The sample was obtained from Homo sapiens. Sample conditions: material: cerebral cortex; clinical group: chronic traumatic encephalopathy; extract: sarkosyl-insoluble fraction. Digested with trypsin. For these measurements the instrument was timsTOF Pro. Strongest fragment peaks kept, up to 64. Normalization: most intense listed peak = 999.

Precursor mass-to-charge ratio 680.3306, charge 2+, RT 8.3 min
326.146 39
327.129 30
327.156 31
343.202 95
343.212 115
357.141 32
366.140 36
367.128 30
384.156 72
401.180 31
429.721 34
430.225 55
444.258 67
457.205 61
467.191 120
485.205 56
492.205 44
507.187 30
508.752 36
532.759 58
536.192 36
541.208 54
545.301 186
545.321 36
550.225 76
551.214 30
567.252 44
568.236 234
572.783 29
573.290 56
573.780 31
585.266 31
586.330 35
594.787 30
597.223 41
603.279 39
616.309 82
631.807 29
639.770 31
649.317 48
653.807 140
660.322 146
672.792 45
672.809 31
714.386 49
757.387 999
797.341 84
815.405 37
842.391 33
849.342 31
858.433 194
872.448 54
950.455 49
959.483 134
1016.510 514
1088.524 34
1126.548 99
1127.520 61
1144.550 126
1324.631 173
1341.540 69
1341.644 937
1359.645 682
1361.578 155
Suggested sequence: QSQGTTPDTTPAR
How sure: 0.99
Other possibilities: none found
Monoisotopic mass: 1358.6426 Da
Precursor mass error: +3.0 ppm
Matched intensity: 45%
Cleavages seen: 10 of 12
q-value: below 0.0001
Organism: Homo sapiens
Precursor neutral mass: 1358.647 Da
Residues whose order the peaks leave open: P11-R13
Labelled peaks: 326.15 (b3-H2O), 327.13 (b3-NH3), 343.21 (y3), 384.16 (b4-NH3), 401.18 (b4), 429.72 (y8++), 444.26 (y4), 485.21 (b5-NH3), 508.75 (y10++), 545.30 (y5), 572.78 (y11++), 585.27 (b6-H2O), 603.28 (b6), 616.31 (y12++), 660.32 (y6), 757.39 (y7), 797.34 (b8-H2O), 858.43 (y8), 959.48 (y9), 1016.51 (y10), 1126.55 (y11-H2O), 1127.52 (y11-NH3), 1144.55 (y11)